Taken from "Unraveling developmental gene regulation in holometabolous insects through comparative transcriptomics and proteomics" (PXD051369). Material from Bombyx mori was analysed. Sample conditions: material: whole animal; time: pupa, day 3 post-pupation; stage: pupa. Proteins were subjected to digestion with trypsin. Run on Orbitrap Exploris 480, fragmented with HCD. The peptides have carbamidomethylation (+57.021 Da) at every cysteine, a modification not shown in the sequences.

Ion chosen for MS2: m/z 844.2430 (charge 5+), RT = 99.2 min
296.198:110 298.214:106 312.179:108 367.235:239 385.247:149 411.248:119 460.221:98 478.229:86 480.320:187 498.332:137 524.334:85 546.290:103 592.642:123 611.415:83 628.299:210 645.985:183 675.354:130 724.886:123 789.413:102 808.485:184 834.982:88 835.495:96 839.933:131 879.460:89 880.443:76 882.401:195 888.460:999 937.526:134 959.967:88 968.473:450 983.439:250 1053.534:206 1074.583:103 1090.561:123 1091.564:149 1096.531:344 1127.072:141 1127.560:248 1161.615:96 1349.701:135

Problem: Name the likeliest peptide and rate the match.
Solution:
- AIISLLQNEQKPSTQVDVFGICPTEVSTSHEGGAVIVHR - 99%

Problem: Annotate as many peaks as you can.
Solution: y17^2+ 888.460, y18^2+ 968.473, b4-H2O 367.235, internal-PSTQVD 628.299, y20^2+ 1053.534, b5-H2O 480.320, y8 808.485, y18^3+ 645.985, b4 385.247, y21^2+ 1127.072, b5 498.332, y13 1349.701, y9 937.526, y16^2+ 839.933, y13^2+ 675.354, y17^3+ 592.642, y14^2+ 724.886, y3 411.248, y2 312.179, b3 298.214, y10 1074.583, y15^2+ 789.413, y11 1161.615, y17-H2O^2+ 879.460, y18-NH3^2+ 959.967, y4 524.334, b6 611.415

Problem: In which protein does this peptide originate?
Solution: Apolipophorins (A0A8R2AHC4), residues 139 to 177; number of other genes with the same peptide: 2.

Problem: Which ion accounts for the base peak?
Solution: You are looking at y17^2+ at m/z 888.460, which corresponds to the last 17 residues (PTEVSTSHEGGAVIVHR), charge 2+.

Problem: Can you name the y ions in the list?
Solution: y2, y3, y4, y8, y9, y10, y11, y13, y14, y15, y16, y17, y18, y20 and y21.

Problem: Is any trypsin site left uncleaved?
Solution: No missed sites.